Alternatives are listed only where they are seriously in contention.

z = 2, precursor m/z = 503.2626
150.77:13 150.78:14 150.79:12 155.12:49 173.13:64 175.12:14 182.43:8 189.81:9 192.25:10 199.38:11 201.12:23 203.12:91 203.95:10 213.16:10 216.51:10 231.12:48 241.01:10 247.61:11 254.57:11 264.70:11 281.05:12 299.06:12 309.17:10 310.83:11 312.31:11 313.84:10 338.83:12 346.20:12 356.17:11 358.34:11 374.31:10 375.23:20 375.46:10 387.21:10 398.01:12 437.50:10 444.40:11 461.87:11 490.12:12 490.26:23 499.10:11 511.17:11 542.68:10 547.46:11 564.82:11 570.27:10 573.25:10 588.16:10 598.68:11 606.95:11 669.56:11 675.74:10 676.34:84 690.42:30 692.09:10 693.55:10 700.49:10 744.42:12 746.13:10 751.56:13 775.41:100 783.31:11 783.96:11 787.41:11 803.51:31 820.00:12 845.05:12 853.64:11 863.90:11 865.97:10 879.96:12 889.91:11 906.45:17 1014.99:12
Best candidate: VMVWDLSR
Chance of being right: 0.99
Molecular formula: C45H72N12O12S; Calculated monoisotopic mass: 1004.5113 Da; Share of listed intensity explained: 32%; Backbone bonds with an ion: 6 of 7; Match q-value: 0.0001; Measured neutral mass: 1004.511 Da
Annotation: y1 at 175.12; y3 at 375.23; y4 at 490.26; y5 at 676.34; y6 at 775.41; y7 at 906.45; b2 at 231.12; a2 at 203.12

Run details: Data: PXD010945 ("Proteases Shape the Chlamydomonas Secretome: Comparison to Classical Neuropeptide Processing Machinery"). Sample: Chlamydomonas reinhardtii. Sample details: material: soluble secretome of mating gametes; extract: SDS-PAGE gel slice, tryptic digest. Digestion protease: trypsin. Recorded on Orbitrap Fusion.